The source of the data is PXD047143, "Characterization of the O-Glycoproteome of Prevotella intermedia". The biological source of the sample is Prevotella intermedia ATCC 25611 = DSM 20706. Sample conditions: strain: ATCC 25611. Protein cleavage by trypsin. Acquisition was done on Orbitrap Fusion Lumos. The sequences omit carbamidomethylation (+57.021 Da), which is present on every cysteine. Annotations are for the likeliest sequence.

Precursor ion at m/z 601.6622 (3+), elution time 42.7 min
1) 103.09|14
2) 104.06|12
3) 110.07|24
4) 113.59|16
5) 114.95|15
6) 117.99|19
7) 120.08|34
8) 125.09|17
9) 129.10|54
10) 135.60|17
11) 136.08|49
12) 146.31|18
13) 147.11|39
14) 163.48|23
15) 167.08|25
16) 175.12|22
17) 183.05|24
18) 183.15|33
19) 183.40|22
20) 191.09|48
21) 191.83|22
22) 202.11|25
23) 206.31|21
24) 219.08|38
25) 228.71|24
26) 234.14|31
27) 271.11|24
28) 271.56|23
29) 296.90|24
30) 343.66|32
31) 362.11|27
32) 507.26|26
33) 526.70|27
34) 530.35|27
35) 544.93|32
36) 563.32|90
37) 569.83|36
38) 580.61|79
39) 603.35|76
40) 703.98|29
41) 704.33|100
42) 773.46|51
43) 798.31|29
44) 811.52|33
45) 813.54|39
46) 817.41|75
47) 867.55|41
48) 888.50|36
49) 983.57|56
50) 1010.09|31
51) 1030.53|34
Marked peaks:
- 147.11: y(1)
- 563.32: y(5)
- 773.46: y(7)
- 704.33: b(6)
- 817.41: b(7)
- 1030.53: b(9)
- 129.10: y(1)-H2O
- 343.66: b(6)-H2O++
- 507.26: b(9)-NH3++
- 120.08: F immonium
Potential peptides:
* KDPVTM(diox)LVNPLPATFK 0.35
* anything else 0.65